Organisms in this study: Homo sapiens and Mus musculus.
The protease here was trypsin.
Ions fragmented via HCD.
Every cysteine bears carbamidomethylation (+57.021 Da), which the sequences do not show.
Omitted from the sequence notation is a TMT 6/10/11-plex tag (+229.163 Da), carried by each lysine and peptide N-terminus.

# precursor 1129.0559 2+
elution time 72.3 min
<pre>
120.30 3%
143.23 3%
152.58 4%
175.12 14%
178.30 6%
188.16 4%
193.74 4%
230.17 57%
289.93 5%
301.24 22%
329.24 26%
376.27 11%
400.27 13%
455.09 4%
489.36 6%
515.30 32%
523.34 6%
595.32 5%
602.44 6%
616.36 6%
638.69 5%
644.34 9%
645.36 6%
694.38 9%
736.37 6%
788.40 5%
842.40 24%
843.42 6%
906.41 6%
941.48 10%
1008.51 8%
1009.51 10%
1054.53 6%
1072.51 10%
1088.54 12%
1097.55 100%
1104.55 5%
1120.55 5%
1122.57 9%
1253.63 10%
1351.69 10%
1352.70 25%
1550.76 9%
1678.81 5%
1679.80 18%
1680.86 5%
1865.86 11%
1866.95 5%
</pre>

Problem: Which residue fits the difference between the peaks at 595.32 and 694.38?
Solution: Gap: 99.06 | Match: valine (V) | Residue mass: 99.07

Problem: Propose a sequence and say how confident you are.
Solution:
- VADEM(+15.99)DVMLGQEVGYSIR (confidence 0.99)

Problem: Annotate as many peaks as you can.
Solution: 175.12: y1 | 230.17: cleaved tag | 301.24: a1 | 329.24: b1 | 400.27: b2 | 515.30: b3 | 595.32: y5 | 644.34: b4 | 694.38: y6 | 842.40: b6-64 | 906.41: b6 | 941.48: b7-64 | 1008.51: y9 | 1104.55: y10-17 | 1120.55: prec-17^2 | 1351.69: y12 | 1678.81: y15-64 | 1865.86: b15-17